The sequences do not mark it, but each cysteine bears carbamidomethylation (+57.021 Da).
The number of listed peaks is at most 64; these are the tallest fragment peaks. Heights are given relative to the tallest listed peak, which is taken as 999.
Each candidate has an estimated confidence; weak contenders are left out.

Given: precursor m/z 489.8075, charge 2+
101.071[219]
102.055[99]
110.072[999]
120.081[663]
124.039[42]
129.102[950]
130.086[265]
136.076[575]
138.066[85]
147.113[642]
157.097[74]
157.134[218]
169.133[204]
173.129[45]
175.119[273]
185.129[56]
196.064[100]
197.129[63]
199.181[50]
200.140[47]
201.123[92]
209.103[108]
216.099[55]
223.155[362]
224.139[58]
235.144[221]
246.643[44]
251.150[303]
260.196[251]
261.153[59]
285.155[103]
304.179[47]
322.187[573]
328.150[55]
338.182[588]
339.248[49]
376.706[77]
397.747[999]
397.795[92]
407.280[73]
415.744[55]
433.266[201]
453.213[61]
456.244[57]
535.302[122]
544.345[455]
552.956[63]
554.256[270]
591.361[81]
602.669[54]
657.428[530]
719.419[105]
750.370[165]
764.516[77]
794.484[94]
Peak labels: 101.071: immonium Q | 110.072: immonium H | 129.102: y1-H2O | 130.086: y1-NH3 | 147.113: y1 | 157.097: internal GV | 157.134: a2 | 185.129: b2 | 209.103: internal AH | 223.155: internal HL-CO | 251.150: internal HL | 260.196: y2 | 285.155: internal GVQ | 304.179: b3-H2O | 322.187: b3 | 397.747: y7²⁺ | 433.266: y8²⁺ | 544.345: y5 | 591.361: b6 | 657.428: y6 | 719.419: b7 | 794.484: y7
Peptide matches:
* LAHLGVQIK - almost certain, 99%
Modified residues: none
Precursor mass error: -1.8 ppm
Share of listed intensity explained: 62%
Backbone bonds with an ion: 7 of 8
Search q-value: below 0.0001
From protein: Dolichyl-diphosphooligosaccharide--protein glycosyltransferase subunit 1 (Rpn1, Q91YQ5)
Species: Mus musculus
Neutral mass: 977.600 Da

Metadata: The biological source of the sample is Mus musculus. Recorded for this sample: strain: E14 embryonic stem cells; material: nuclear extract; genotype: endogenous N-terminal FLAG-HA-tagged Kat6b; treatment: FLAG affinity purification, bait KAT6B; extract: anti-FLAG pull-down eluate, in-gel trypsin digest. enzyme=trypsin. The spectra come from Orbitrap Fusion Lumos, and fragmentation was by HCD.